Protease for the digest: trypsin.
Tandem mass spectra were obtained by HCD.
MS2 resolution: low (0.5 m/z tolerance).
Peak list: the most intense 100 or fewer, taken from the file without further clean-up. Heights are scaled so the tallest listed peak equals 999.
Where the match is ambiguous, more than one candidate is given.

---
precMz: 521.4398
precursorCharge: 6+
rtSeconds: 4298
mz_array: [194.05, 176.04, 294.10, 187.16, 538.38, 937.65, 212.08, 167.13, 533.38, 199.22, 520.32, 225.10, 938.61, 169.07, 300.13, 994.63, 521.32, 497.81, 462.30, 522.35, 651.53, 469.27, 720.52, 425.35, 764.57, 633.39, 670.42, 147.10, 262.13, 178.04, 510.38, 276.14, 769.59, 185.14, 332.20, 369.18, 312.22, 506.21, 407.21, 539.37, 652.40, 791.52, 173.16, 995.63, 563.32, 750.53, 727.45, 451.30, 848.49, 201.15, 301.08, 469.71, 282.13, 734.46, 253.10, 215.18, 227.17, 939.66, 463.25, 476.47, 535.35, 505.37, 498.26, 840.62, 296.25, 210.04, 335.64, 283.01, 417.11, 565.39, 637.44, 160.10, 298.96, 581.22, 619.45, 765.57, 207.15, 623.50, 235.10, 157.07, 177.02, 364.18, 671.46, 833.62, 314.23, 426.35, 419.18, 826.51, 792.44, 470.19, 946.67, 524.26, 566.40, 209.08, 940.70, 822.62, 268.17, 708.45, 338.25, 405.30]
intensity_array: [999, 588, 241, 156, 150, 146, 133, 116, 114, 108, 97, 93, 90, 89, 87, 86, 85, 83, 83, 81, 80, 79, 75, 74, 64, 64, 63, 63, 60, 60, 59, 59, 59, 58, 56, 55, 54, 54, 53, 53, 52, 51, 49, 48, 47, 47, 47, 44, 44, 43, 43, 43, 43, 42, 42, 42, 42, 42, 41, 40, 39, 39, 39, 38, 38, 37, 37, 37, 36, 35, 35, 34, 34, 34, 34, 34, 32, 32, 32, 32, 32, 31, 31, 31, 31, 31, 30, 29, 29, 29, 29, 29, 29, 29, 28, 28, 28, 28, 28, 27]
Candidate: LLSHSLLVTLAC(cam)HH(cam)PSDFTPAVHASLDK
P(correct): 0.30
Other possibilities: LLSHSLLVTLAC(cam)H(cam)HPSDFTPAVHASLDK, probability 0.30; LLSHSLLVTLAC(cam)HHPSDFTPAVH(cam)ASLDK, probability 0.10; LLSHSLLVTLAC(cam)HHPSD(cam)FTPAVHASLDK, probability 0.10
The site of the modification is ambiguous.
Measured neutral mass: 3122.595 Da
Fragment annotation (first sequence): 147.10: y1; 262.13: y2; 462.30: y4; 533.38: y5; 670.42: y6; 769.59: y7; 840.62: y8; 937.65: y9; 227.17: b2; 314.23: b3; 451.30: b4; 538.38: b5; 651.53: b6; 764.57: b7; 296.25: b3-H2O; 946.67: b9-H2O; 199.22: a2; 671.46: y6 13C; 765.57: b7 13C; 938.61: y9 13C